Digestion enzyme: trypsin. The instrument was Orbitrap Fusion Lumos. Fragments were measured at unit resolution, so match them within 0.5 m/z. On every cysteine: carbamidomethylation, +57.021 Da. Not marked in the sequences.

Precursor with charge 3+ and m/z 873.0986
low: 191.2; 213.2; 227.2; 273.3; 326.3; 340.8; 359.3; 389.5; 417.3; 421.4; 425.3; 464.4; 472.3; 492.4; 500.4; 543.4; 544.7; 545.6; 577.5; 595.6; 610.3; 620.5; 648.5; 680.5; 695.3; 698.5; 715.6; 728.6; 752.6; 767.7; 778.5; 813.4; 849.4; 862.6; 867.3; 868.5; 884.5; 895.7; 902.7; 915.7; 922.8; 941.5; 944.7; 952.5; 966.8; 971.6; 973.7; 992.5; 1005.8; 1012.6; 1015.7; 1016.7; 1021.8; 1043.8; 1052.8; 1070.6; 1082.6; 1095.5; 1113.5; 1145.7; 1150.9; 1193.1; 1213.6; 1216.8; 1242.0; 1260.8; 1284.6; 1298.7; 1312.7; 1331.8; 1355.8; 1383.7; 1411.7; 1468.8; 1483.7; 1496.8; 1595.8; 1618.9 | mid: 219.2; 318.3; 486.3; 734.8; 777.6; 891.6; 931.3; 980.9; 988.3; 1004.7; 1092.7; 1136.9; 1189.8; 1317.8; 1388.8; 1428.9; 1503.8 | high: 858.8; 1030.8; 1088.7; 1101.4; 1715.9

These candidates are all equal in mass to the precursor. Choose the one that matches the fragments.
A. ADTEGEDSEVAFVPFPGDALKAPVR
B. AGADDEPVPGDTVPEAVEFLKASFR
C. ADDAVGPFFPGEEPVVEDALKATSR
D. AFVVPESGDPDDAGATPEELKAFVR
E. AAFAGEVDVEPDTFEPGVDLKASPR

Result: D, AFVVPESGDPDDAGATPEELKAFVR. Matched ions (b and y): 3 for A, 2 for B, 5 for C, 28 for D and 1 for E.

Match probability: 0.99
Marked peaks: 421.4 y3, 492.4 y4, 620.5 y5, 862.6 y7, 1088.7 y9, 1189.8 y10, 1260.8 y11, 1317.8 y12, 1388.8 y13, 1503.8 y14, 752.6 y14++, 1618.9 y15, 1715.9 y16, 858.8 y16++, 944.7 y18++, 988.3 y19++, 1052.8 y20++, 1101.4 y21++, 734.8 y21+++, 1150.9 y22++, 219.2 b2, 318.3 b3, 417.3 b4, 1428.9 b15, 715.6 y6-H2O, 973.7 y8-H2O, 884.5 b9-H2O, 191.2 a2, 486.3 a5